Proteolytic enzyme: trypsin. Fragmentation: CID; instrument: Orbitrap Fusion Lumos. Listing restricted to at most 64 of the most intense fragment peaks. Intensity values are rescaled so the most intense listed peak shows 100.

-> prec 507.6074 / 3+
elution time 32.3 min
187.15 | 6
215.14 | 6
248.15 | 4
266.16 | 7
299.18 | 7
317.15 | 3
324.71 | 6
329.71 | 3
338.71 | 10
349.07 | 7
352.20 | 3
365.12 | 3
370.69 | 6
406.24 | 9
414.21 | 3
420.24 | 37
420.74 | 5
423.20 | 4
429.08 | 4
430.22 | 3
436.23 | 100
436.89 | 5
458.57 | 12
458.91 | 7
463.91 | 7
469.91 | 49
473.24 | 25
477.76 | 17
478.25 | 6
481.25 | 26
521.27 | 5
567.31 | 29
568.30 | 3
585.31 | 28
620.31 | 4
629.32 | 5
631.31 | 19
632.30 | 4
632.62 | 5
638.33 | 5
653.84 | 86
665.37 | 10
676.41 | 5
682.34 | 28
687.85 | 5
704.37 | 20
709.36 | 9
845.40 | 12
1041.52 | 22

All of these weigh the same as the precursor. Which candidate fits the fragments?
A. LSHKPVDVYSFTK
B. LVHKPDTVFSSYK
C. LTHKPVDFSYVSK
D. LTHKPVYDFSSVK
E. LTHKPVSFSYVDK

D fits best. Compare the matched b and y ions: 2 for A, 3 for B, 12 for C, 17 for D and 12 for E.

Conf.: almost certain
Identified fragments:
- 420.24: y4
- 567.31: y5
- 682.34: y6
- 845.40: y7
- 423.20: y7++
- 1041.52: y9
- 521.27: y9++
- 585.31: y10++
- 653.84: y11++
- 436.23: y11+++
- 704.37: y12++
- 469.91: y12+++
- 215.14: b2
- 352.20: b3
- 676.41: b6
- 338.71: b6++
- 477.76: b8++
- 638.33: b11++
- 687.85: b12++
- 414.21: y7-H2O++
- 329.71: b6-H2O++
- 629.32: b11-H2O++
- 187.15: a2
- 266.16: internal HK